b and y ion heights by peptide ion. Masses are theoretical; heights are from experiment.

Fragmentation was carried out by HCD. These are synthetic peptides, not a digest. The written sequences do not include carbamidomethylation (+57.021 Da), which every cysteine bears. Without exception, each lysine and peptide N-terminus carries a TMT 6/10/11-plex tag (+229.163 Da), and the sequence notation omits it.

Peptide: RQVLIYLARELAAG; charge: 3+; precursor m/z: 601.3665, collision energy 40
(147.0764, 38%) y2+
(193.6393, 19%) b1++
(218.1135, 5%) y3+
(257.6686, 41%) b2++
(307.2028, 56%) b3++
(363.7448, 90%) b4++
(386.2713, 22%) b1+
(420.2869, 58%) b5++
(501.8185, 63%) b6++
(514.3299, 8%) b2+
(558.3605, 66%) b7++
(593.8791, 30%) b8++
(613.3983, 24%) b3+
(671.9297, 11%) b9++
(687.3784, 51%) y7+
(726.4824, 47%) b4+
(736.4510, 23%) b10++
(792.9930, 17%) b11++
(800.4625, 73%) y8+
(828.5115, 20%) b12++
(839.5665, 22%) b5+
(963.5258, 100%) y9+
(1002.6298, 12%) b6+
(1076.6099, 36%) y10+
(1189.6940, 12%) y11+
(1288.7623, 7%) y12+
(1416.8209, 5%) y13+

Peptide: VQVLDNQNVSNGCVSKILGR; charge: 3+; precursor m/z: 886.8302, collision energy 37
(175.1190, 23%) y1+
(232.1404, 14%) y2+
(329.2386, 60%) b1+
(345.2245, 20%) y3+
(457.2972, 79%) b2+
(458.3085, 31%) y4+
(501.3371, 7%) y7++
(556.3656, 100%) b3+
(581.3524, 6%) y8++
(609.8632, 10%) y9++
(666.8846, 6%) y10++
(669.4497, 51%) b4+
(710.4006, 14%) y11++
(784.4766, 74%) b5+
(898.5195, 17%) b6+
(902.5984, 14%) y6+
(938.0070, 11%) y15++
(1001.6669, 7%) y7+
(1026.5781, 20%) b7+
(1140.6211, 11%) b8+
(1218.7190, 13%) y9+
(1242.6859, 7%) b19++
(1332.7620, 10%) y10+
(1419.7939, 21%) y11+

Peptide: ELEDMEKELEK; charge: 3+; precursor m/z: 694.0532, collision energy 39
(359.2128, 100%) b1+
(376.2757, 77%) y1+
(472.2969, 27%) b2+
(505.3183, 31%) y2+
(552.8551, 35%) y5++
(601.3395, 27%) b3+
(617.3764, 8%) y6++
(618.4024, 38%) y3+
(667.3573, 15%) b7++
(682.8966, 73%) y7++
(716.3664, 92%) b4+
(731.8786, 31%) b8++
(740.4101, 12%) y8++
(747.4450, 27%) y4+
(788.4207, 12%) b9++
(804.9314, 12%) y9++
(847.4069, 12%) b5+
(852.9420, 15%) b10++
(861.4734, 23%) y10++
(976.4495, 15%) b6+